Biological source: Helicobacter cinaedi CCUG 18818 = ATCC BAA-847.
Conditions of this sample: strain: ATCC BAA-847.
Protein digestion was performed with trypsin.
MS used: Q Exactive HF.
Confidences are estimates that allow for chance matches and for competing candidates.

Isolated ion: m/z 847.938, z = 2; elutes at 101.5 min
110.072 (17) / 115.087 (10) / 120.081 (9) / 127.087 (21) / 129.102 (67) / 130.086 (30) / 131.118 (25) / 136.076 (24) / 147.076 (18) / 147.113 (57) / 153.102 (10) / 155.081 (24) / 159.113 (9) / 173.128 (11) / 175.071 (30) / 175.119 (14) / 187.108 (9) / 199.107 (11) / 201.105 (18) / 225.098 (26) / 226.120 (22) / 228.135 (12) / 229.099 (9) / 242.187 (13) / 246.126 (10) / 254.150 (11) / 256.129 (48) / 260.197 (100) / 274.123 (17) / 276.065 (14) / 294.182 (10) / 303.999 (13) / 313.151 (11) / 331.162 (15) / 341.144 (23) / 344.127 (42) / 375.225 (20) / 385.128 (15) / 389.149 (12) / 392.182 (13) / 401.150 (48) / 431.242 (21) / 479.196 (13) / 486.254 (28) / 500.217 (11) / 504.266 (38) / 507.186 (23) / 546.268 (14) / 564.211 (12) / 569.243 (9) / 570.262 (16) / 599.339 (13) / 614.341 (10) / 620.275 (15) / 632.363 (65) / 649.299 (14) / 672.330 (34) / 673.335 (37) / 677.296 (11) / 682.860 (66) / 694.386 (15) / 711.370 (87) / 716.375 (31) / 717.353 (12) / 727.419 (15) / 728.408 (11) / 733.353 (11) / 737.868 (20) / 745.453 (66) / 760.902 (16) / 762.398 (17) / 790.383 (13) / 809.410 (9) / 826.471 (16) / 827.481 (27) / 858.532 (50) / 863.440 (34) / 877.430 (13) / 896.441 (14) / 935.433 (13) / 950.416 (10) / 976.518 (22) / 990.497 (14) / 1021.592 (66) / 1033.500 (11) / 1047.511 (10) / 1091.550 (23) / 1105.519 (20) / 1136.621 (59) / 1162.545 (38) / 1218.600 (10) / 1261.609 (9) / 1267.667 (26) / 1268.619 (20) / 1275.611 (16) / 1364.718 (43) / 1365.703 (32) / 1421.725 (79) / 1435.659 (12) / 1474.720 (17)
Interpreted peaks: y1 +K 147.113, y2 +L 260.197, y3 +D 375.225, y4 +E 504.266, y5 +K 632.363, y6 +L 745.453, y7 +I 858.532, y8 +Y 1021.592, y9 +D 1136.621, y10 +M 1267.667, y11 +P 1364.718, y11^2 682.860, y12 +G 1421.725, y12^2 711.370, y13^2 +V 760.902, b2 +SS 175.071, b4 +VG 331.162, b9 950.416, b13 1435.659, y1-H2O 129.102, y1-NH3 130.086, y2-H2O 242.187, y4-H2O 486.254, y5-H2O 614.341, y6-NH3 728.408, b3-H2O 256.129, b4-H2O 313.151, a2 147.076, int(GP-CO) 127.087, int(GP) 155.081, int(SV-CO) 159.113, int(SV) 187.108, int(PM-CO) 201.105, int(PM) 229.099, int(VGP) 254.150, int(PMD) 344.127, int(DYI) 392.182, int(GPMD) 401.150, int(PMDYI) 620.275, imm Y 136.076
Candidates:
#1 SSVGPMDYILKEDLK (very strong, 99%)
Modified residues: none
Monoisotopic mass: 1693.8597 Da
From protein: RNA polymerase sigma factor SigA (rpoD, A0AAI8MLS5)
Residues: 536-550
Organism: Helicobacter cinaedi
Precursor neutral mass: 1693.861 Da
Residues the ladder does not order: none